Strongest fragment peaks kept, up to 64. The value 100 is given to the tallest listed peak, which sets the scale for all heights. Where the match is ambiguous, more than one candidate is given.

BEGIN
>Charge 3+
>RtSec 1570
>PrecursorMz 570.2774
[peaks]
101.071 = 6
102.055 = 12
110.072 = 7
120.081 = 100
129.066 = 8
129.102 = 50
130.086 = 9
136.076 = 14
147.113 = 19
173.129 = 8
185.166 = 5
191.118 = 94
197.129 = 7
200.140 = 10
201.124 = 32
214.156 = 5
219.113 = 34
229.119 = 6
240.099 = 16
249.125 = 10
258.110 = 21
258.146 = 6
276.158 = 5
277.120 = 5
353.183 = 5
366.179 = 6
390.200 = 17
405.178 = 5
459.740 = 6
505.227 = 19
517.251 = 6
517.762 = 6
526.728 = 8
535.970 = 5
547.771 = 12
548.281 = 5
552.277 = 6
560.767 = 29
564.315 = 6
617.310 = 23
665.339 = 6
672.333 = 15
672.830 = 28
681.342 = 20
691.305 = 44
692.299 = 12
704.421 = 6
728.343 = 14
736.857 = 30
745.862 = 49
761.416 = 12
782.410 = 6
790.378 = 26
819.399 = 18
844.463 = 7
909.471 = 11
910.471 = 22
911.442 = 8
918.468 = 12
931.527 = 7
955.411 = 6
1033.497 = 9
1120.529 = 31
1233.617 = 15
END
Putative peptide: AFEQISDKVWDNEK [99%]
Modifications: none
Elemental formula: C76H113N19O26
Precursor error: -0.0 ppm
Share of listed intensity explained: 78%
Bond coverage: 13 of 13
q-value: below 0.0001
Precursor neutral mass: 1707.810 Da
Ions assigned:
101.071,imm(Q)
102.055,imm(E)
120.081,imm(F)
129.102,y1-H2O
130.086,y1-NH3
147.113,y1
173.129,int. IS-CO
191.118,a2
201.124,int. IS
219.113,b2
240.099,int. EQ-H2O
249.125,int. FE-CO
258.110,int. EQ
258.146,y2-H2O
276.158,y2
277.120,int. FE
390.200,y3
405.178,int. FEQ
459.740,y7++
505.227,y4
517.251,y8++
560.767,y9++
617.310,y10++
672.333,y11-H2O++
672.830,y11-NH3++
681.342,y11++
691.305,y5
736.857,y12-H2O++
745.862,y12++
790.378,y6
819.399,y13++
918.468,y7
1033.497,y8
1120.529,y9
1233.617,y10

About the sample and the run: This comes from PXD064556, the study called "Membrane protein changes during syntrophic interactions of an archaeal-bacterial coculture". Species listed for the study: Nitratidesulfovibrio vulgaris str. Hildenborough and Methanococcus maripaludis S2. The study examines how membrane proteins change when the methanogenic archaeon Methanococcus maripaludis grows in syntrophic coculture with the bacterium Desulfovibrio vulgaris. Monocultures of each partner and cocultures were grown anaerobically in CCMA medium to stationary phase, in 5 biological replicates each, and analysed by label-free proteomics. Sample conditions: treatment: monoculture; material: whole cells; medium: CCMA medium, anaerobic, 37 °C; time: stationary phase. Protease for the digest: trypsin. These are HCD spectra acquired on Orbitrap Exploris 480.